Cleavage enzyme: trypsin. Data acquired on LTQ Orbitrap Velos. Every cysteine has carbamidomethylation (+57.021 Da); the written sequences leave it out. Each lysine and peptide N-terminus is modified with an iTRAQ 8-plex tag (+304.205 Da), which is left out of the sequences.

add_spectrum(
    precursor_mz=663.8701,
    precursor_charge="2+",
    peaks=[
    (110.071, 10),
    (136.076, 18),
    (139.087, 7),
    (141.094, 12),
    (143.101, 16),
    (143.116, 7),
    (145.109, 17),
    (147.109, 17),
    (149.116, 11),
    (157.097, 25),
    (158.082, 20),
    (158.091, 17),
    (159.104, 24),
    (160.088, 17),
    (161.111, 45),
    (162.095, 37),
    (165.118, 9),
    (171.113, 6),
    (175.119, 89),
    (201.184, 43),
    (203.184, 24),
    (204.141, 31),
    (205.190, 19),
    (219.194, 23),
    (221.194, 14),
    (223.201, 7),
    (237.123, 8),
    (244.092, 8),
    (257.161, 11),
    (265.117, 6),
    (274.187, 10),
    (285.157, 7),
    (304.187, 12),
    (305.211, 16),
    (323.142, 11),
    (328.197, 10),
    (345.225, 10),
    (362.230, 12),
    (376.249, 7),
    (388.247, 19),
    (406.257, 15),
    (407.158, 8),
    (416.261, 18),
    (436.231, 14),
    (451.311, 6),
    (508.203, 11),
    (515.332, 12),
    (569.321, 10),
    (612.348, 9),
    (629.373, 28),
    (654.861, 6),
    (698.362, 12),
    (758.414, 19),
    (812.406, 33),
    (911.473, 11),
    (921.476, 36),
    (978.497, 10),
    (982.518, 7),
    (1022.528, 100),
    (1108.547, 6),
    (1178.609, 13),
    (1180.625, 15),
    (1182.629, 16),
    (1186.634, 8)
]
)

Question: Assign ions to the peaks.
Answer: Imm-Y (136.08), y1-NH3+ (158.09), y1+ (175.12), y2-NH3+ (257.16), y2+ (274.19), int NVA (285.16), intact tag (305.21), y3-NH3+ (328.20), y3+ (345.23), b1+ (406.26), int YEN (407.16), y4+ (416.26), y5+ (515.33), b2+ (569.32), y6-NH3+ (612.35), y6+ (629.37), p-H2O++ (654.86), b3+ (698.36), y7+ (758.41), b4+ (812.41), b5+ (911.47), y8+ (921.48), b6+ (982.52)

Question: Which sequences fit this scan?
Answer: TYENVAAVR - 99%

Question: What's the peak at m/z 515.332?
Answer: The signal at m/z 515.332 corresponds to y5+, namely the last 5 residues (VAAVR), charge 1+.